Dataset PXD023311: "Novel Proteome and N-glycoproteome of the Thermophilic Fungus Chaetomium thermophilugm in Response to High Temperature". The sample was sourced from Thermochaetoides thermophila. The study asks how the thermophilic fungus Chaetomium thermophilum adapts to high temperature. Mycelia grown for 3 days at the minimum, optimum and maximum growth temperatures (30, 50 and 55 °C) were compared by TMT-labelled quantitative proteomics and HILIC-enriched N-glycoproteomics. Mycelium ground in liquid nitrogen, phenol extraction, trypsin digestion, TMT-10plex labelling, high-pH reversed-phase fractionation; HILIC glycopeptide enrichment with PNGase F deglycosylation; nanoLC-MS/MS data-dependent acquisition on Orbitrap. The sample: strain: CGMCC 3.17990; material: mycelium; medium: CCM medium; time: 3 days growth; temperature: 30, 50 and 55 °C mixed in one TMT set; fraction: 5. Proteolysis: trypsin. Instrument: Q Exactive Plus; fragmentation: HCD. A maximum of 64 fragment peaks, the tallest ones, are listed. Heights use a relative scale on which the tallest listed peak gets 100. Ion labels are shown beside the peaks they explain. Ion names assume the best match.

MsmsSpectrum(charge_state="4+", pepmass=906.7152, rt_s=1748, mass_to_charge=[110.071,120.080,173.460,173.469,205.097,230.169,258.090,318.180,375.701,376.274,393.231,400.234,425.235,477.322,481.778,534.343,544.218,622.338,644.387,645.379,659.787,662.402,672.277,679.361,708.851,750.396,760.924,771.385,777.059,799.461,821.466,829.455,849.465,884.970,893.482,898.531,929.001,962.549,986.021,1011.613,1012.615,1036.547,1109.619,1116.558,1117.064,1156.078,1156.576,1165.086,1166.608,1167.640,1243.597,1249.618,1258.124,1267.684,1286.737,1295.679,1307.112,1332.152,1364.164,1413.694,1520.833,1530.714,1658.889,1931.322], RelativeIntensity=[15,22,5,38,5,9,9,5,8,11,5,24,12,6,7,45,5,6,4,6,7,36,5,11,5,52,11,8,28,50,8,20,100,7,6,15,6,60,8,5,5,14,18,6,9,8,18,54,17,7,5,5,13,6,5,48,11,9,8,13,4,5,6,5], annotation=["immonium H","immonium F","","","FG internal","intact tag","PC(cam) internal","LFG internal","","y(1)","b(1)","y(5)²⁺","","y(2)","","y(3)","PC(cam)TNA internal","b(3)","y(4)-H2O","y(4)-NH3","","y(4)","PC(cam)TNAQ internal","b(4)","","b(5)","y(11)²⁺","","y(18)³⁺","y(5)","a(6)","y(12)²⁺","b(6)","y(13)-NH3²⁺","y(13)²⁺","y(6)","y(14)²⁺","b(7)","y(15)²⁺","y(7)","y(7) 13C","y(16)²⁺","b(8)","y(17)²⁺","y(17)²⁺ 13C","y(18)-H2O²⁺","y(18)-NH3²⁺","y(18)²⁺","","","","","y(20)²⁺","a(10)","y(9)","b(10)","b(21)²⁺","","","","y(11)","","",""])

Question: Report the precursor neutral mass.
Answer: Subtract 1.00728 from the m/z and multiply the result by 4: 3622.832 Da.

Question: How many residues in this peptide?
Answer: 28 amino acid residues.

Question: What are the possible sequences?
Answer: (tmt)-YQTGAVLFGEPC(cam)TNAQHSFFQLVHQGTK(tmt), firm

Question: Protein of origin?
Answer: Glucose-6-phosphate isomerase (CTHT_0035120, G0S6P5, Chaetomium thermophilum), residues 384 to 411.

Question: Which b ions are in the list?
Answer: b1, b3, b4, b5, b6, b7, b8, b10 and b21.

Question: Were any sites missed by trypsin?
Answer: No.

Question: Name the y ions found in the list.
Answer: y1, y2, y3, y4, y5, y6, y7, y9, y11, y12, y13, y14, y15, y16, y17, y18 and y20.